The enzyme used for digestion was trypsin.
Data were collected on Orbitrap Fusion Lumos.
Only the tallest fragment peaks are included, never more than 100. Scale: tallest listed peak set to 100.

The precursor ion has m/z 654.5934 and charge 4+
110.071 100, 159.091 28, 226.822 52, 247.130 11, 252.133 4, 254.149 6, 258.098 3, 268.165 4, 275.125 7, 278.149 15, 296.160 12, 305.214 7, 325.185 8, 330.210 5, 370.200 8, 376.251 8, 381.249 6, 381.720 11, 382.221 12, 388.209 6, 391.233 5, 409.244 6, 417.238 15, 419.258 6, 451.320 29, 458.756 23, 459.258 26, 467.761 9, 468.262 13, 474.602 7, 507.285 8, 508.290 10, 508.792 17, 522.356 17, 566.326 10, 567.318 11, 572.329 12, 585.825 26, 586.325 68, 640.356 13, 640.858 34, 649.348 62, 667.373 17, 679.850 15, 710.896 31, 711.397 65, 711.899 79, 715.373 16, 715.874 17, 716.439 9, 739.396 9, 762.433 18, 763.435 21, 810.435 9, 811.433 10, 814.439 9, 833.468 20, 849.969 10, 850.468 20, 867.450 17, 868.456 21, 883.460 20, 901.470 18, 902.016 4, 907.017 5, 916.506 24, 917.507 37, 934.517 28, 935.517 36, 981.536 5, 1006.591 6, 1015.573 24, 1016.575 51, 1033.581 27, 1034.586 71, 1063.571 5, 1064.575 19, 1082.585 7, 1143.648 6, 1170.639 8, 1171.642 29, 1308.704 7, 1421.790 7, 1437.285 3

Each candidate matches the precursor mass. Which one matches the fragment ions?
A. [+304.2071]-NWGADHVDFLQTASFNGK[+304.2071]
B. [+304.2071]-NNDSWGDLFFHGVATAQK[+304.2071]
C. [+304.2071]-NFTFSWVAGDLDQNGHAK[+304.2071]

Select C ([+304.2071]-NFTFSWVAGDLDQNGHAK[+304.2071]). Matched b and y ions per candidate: 2 for A, 3 for B and 11 for C.

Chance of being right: 99%
Peak annotations:
- y1, 451.320
- y2, 522.356
- y3²⁺, 330.210
- y4, 716.439
- y10²⁺, 679.850
- y11²⁺, 715.373
- b1, 419.258
- b2, 566.326
- b3, 667.373
- b4, 814.439
- b5, 901.470
- b5-H2O, 883.460
- imm H, 110.071
- imm W, 159.091
- intact tag, 305.214
- y11²⁺ 13C, 715.874